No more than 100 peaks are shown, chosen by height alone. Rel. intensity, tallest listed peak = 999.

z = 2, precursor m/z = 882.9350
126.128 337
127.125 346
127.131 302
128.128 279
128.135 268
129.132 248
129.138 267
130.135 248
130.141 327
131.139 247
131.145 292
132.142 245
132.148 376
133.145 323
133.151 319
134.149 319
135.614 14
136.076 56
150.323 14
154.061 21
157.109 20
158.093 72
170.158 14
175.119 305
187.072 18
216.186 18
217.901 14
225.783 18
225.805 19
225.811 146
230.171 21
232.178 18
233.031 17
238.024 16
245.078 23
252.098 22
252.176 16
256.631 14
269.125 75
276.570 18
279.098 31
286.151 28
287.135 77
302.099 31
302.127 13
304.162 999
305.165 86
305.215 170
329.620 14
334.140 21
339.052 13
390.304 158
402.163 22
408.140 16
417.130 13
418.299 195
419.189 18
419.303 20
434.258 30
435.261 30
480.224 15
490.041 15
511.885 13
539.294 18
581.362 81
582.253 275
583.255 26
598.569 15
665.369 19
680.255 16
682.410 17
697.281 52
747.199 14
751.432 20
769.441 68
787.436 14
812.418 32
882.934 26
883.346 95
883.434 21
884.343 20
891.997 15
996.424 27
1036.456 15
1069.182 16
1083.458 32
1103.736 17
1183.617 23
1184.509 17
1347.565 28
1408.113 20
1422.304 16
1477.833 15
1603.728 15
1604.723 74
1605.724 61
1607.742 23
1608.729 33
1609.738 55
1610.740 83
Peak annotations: y1 = 175.119, y2 = 304.162, y3 = 419.189, y4 = 582.253, y5 = 697.281, y8 = 996.424, y9 = 1083.458, y10 = 1184.509, y11 = 1347.565, b1 = 418.299, b2 = 581.362, b3 = 682.410, b4 = 769.441, b8 = 1183.617, y1-18 = 157.109, y1-17 = 158.093, y2-18 = 286.151, y2-17 = 287.135, y3-17 = 402.163, y5-17 = 680.255, b4-18 = 751.432, a1 = 390.304, p^2+ = 882.934, int GE = 187.072, int ED = 245.078, int DY = 279.098, int GED = 302.099, int EDY = 408.140, imm. Y = 136.076, intact tag = 305.215, tag reporter = 126.128, tag reporter = 127.125, tag reporter = 127.131, tag reporter = 128.128, tag reporter = 128.135, tag reporter = 129.132, tag reporter = 129.138, tag reporter = 130.135, tag reporter = 130.141, tag reporter = 131.139, tag reporter = 131.145, tag reporter = 132.142, tag reporter = 132.148, tag reporter = 133.145, tag reporter = 133.151, tag reporter = 134.149, y2 isotope = 305.165, b1 isotope = 419.303, y4 isotope = 583.255, p^2+ isotope = 883.434
First choice: (tmtpro)-IYTSIGEDYDER
Certainty: 0.99
Alternatives: none close
Modifications: a TMTpro tag on the N-terminus; Elemental formula: C71[13C]7H118N16[15N]2O28; Monoisotopic mass: 1763.8538 Da; Mass error: +0.9 ppm; Bond coverage: 9 of 11; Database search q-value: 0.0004

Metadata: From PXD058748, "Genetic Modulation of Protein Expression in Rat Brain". Sample origin: Rattus norvegicus. Sample details: material: whole brain. Digestion was done with trypsin. These are HCD spectra acquired on Orbitrap Fusion.